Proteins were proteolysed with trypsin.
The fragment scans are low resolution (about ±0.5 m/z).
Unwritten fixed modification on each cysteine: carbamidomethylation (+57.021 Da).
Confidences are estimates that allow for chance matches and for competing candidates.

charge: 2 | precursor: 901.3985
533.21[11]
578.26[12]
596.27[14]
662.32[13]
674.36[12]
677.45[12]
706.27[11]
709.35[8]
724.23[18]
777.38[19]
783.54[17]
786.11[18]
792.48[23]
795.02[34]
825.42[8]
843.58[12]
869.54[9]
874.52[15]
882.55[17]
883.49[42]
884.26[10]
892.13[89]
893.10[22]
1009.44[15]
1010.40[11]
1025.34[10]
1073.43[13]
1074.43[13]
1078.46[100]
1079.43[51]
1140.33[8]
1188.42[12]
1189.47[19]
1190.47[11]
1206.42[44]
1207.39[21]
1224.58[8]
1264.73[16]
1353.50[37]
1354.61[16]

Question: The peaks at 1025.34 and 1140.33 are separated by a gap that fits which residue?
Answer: Observed difference: 114.99. Matching residue: aspartate (D). Residue mass: 115.03.

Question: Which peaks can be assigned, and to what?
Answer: 533.21: y5 | 662.32: y6 | 777.38: y7 | 1078.46: y9 | 1206.42: y10 | 1353.50: y11 | 677.45: y11(2+) | 792.48: y13(2+) | 596.27: b5 | 724.23: b6 | 1025.34: b8 | 1140.33: b9 | 1188.42: y10-18 | 1189.47: y10-17 | 578.26: b5-18 | 706.27: b6-18 | 892.13: precursor-18(2+) | 1079.43: y9 isotope | 1190.47: y10-17 isotope | 1207.39: y10 isotope | 1354.61: y11 isotope

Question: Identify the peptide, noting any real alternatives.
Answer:
1. FATEFQWDDEGETVK (99%)

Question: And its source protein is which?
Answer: 5'-AMP-activated protein kinase subunit beta-1 (A0A8W8HT89), residues 587 to 601 (not unique: other genes encoding it, 2).

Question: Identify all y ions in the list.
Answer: y5, y6, y7, y9, y10, y11 and y13.